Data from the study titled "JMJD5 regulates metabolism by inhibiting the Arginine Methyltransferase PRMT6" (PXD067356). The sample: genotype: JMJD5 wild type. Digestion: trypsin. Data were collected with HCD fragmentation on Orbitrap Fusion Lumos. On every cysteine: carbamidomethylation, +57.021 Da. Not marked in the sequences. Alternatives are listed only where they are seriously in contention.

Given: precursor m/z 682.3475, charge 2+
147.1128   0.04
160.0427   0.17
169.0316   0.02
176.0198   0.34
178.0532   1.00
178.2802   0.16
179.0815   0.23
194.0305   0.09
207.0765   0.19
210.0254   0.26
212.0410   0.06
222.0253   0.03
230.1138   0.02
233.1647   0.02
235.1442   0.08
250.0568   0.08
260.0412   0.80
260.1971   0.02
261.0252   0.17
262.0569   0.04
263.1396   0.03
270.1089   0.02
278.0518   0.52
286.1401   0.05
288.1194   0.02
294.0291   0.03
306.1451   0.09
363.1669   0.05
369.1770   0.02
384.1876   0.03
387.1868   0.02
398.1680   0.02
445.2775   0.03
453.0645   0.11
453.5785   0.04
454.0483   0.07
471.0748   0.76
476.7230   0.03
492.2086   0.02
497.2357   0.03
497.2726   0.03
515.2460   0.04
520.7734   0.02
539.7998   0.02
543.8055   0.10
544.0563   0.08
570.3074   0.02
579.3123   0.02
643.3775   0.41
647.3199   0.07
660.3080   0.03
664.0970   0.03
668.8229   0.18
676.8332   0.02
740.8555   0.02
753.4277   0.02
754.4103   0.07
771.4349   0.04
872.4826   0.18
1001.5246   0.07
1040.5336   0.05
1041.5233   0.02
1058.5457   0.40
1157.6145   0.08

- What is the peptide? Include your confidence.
  [Carbamyl]-YVGETQPTGQIK [85%] / something else [15%]

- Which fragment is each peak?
  147.1128 is y1, 260.1971 is y2, 445.2775 is y4, 643.3775 is y6, 771.4349 is y7, 872.4826 is y8, 1001.5246 is y9, 1058.5457 is y10, 1157.6145 is y11, 579.3123 is y11 2+, 207.0765 is b1, 306.1451 is b2, 363.1669 is b3, 492.2086 is b4, 753.4277 is y7-H2O, 754.4103 is y7-NH3, 1040.5336 is y10-H2O, 1041.5233 is y10-NH3, 520.7734 is y10-H2O 2+, 570.3074 is y11-H2O 2+, 179.0815 is a1, 270.1089 is internal GET-H2O, 286.1401 is internal VGE, 288.1194 is internal GET, 384.1876 is internal QPTG, 387.1868 is internal VGET, 497.2726 is internal PTGQI

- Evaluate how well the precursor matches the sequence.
  Calculated m/z: 682.3462; error: +1.8 ppm.

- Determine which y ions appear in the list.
  y1, y2, y4, y6, y7, y8, y9, y10 and y11.